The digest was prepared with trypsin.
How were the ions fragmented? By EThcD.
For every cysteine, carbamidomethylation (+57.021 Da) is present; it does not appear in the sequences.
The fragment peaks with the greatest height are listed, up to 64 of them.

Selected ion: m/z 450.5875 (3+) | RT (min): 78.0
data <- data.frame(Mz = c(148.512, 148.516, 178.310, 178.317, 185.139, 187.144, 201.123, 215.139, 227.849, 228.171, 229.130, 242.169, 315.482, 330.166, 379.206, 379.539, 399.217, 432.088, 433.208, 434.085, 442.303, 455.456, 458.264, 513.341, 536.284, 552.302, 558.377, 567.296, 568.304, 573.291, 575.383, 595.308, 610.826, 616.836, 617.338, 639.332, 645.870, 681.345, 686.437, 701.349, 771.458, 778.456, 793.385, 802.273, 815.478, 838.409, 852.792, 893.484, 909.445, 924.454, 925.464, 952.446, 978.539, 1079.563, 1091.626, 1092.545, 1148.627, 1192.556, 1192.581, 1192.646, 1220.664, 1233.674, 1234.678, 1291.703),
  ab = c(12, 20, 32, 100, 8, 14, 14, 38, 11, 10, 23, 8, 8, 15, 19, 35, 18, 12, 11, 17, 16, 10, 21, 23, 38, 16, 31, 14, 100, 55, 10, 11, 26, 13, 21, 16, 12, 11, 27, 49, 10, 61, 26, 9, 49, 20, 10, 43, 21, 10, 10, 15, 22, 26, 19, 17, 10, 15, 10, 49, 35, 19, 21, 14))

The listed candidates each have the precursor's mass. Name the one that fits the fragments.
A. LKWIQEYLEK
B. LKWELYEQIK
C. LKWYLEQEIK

Option A: LKWIQEYLEK. The b, y, c and z ions that match come to 11 for A, 3 for B and 4 for C.

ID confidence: 99%
Matched peaks:
* 536.284 = z4
* 552.302 = y4
* 558.377 = c4
* 681.345 = y5
* 686.437 = c5
* 793.385 = z6
* 815.478 = c6
* 978.539 = c7
* 1091.626 = c8
* 1092.545 = z8
* 1220.664 = c9